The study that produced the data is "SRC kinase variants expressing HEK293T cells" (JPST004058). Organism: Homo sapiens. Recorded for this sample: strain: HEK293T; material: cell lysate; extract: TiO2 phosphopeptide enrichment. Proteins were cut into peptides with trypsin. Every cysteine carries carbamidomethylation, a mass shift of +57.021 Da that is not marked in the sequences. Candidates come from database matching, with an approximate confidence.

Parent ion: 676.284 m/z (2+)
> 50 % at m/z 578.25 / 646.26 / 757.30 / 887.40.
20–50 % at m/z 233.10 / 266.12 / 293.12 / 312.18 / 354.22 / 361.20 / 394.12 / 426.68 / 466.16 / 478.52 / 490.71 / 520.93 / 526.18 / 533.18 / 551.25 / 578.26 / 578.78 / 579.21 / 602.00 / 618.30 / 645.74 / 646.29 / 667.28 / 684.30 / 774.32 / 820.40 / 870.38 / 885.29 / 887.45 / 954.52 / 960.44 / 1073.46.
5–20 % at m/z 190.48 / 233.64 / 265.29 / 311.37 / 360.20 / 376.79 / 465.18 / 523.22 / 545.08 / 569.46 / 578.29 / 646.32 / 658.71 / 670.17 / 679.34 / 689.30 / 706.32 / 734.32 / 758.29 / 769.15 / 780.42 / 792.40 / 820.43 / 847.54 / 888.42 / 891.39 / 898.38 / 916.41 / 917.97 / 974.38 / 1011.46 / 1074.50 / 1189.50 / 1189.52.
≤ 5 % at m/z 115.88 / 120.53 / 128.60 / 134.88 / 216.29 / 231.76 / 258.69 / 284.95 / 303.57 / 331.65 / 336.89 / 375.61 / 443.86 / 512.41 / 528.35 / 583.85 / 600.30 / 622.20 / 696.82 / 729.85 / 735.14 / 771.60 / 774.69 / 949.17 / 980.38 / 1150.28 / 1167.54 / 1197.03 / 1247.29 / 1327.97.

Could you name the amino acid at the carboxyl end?
Arginine, written R.

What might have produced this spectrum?
- YDDAIQLY(+79.97)DR (99%)

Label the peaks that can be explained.
b3: 394.12
y3: 533.18
b5: 578.25
y4: 646.26
precursor-H2O++: 667.28
y5-NH3: 757.30
y5: 774.32
y6-NH3: 870.38
y6: 887.40
y8: 1073.46

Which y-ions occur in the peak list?
y3, y4, y5, y6 and y8.

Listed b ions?
b3 and b5.

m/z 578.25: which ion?
m/z 578.25 is assigned as b5, that is, the first 5 residues (YDDAI), charge 1+.